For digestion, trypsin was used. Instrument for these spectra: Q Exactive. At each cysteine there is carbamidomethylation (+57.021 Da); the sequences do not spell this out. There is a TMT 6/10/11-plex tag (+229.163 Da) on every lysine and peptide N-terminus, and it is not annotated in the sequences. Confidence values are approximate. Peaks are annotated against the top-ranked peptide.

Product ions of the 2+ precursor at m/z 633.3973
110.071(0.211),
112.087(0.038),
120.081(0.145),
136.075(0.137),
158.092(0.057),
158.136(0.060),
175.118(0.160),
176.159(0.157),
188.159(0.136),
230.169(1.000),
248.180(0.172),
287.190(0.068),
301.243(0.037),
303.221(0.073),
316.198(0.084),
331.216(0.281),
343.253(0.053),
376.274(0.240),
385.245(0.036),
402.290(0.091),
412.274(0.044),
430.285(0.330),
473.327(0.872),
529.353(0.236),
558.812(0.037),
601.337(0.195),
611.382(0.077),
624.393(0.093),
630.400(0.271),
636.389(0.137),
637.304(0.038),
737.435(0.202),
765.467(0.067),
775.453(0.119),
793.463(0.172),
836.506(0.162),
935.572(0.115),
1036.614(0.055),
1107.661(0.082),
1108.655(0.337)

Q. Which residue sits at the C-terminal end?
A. K, lysine.

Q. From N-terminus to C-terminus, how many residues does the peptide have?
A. It contains 7 residues.

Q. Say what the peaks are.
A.
mz,ion
376.274,y1 +K
473.327,y2 +P
636.389,y3 +Y
737.435,y4 +T
836.506,y5 +V
935.572,y6 +V
331.216,b1 +T
430.285,b2 +V
529.353,b3 +V
630.400,b4 +T
793.463,b5 +Y
412.274,b2-H2O
775.453,b5-H2O
303.221,a1
402.290,a2
765.467,a5
624.393,p-H2O++
136.075,Imm-Y
230.169,whole tag

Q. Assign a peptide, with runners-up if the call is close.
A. TVVTYPK
Est. probability: 0.99